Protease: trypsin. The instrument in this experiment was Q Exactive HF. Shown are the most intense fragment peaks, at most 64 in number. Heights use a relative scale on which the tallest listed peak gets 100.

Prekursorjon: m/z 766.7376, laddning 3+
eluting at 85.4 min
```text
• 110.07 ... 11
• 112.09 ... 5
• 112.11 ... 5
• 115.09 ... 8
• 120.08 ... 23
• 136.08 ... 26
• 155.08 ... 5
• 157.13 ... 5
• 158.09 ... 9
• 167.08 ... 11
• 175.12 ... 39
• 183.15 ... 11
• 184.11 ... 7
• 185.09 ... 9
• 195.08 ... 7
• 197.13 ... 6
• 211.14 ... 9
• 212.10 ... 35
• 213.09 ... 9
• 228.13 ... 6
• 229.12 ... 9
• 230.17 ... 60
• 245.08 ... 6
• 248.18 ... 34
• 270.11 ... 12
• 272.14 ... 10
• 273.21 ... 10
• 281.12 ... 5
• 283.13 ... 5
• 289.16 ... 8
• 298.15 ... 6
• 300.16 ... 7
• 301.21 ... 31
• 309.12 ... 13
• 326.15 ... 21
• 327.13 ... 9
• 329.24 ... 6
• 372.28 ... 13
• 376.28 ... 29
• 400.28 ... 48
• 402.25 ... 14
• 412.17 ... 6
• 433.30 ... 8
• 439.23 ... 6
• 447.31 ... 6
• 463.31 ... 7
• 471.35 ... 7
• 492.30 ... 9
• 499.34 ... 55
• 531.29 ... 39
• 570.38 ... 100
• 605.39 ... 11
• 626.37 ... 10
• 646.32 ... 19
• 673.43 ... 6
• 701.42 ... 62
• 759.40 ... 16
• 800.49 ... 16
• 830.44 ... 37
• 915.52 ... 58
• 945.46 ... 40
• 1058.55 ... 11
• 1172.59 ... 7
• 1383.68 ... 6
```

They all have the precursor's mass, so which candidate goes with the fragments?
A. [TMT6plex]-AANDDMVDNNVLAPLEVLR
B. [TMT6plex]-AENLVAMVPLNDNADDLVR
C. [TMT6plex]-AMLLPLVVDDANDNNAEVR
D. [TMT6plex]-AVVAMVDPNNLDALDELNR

Answer: D, [TMT6plex]-AVVAMVDPNNLDALDELNR.

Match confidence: 99%
Explained peaks: b4 at 570.38, b5 at 701.42, whole tag at 230.17, b7 at 915.52, b3 at 499.34, b2 at 400.28, y8 at 945.46, y1 at 175.12, y4 at 531.29, y7 at 830.44, PN internal at 212.10, b1 at 301.21, PNN internal at 326.15, y5 at 646.32, b6 at 800.49, y6 at 759.40, y3 at 402.25, a2 at 372.28, y9 at 1058.55, a1 at 273.21, y2-NH3 at 272.14, LD internal at 229.12, y1-NH3 at 158.09, DP-CO internal at 185.09, DP internal at 213.09, DPN internal at 327.13, y2 at 289.16, LDA internal at 300.16, y10 at 1172.59, a3 at 471.35, PN-CO internal at 184.11, NL internal at 228.13, y12 at 1383.68, DE internal at 245.08, a5 at 673.43, PNNL internal at 439.23, imm. R-NH3 at 112.09